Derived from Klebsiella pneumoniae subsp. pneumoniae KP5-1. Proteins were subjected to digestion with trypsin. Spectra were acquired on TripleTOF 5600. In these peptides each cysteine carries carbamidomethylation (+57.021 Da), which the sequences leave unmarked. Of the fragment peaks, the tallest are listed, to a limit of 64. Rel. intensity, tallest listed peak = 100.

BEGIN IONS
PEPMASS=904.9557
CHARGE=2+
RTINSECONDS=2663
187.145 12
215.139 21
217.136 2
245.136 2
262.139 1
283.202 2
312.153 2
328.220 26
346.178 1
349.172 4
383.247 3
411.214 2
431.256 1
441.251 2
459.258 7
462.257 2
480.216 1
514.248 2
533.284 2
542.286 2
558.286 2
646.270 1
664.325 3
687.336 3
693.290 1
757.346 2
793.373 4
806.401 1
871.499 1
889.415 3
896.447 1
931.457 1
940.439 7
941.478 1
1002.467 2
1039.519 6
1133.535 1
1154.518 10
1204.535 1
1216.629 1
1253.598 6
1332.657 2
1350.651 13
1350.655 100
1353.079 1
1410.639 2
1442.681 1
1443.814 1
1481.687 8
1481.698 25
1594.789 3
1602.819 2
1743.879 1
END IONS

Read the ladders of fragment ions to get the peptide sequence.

In neutral form, the 2+ precursor at m/z 904.9557 has a mass of 1807.897 Da.

y ions, from the C-terminus, starting at water plus a proton (19.018):
y2 262.139: +243.121 = a gap that may be D + K, or R + S (this step gives no order)
y3 349.172: +87.033 = S
y4 462.257: +113.085 = L/I
y5 533.284: +71.027 = A
y6 664.325: +131.041 = M
y7 793.373: +129.048 = E
y8 940.439: +147.066 = F
y9 1039.519: +99.080 = V
y11 1253.598: +214.079 = a gap that may be D + V (this step gives no order)
y12 1350.655: +97.057 = P
y13 1481.698: +131.043 = M
y14 1594.789: +113.091 = L/I
From the last y ion to the intact peptide (MH+): 214.12 = a gap that may be D + V, or L/I + T (this step gives no order)

From the N-terminus, the b series, with one proton (1.007) as its origin:
b2 215.139: +214.132 = a gap that may be L/I + T (this step gives no order)
b3 328.220: +113.081 = L/I
b4 459.258: +131.038 = M

Sequence with mass gaps: <gap 214.132>LMP<gap 214.079>VFEMALS<gap 243.121>. I and L are not distinguished.

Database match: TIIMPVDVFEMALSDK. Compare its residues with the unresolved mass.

214.132 = TI (calculated 214.132)
214.079 = VD (calculated 214.095)
243.121 = DK (calculated 243.122)
Total: 1807.910 Da calculated, 1807.897 Da from the precursor.

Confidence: confident
Assignments:
* 262.139 = y2 +DK
* 349.172 = y3 +S
* 462.257 = y4 +L
* 533.284 = y5 +A
* 664.325 = y6 +M
* 793.373 = y7 +E
* 940.439 = y8 +F
* 1039.519 = y9 +V
* 1154.518 = y10 +D
* 1253.598 = y11 +V
* 1350.655 = y12 +P
* 1481.698 = y13 +M
* 1594.789 = y14 +I
* 215.139 = b2 +TI
* 328.220 = b3 +I
* 459.258 = b4 +M
* 1332.657 = y12-H2O
* 441.251 = b4-H2O
* 187.145 = a2
* 896.447 = prec-NH3++
* 312.153 = int. PVD
* 558.286 = int. PVDVF
* 687.336 = int. PVDVFE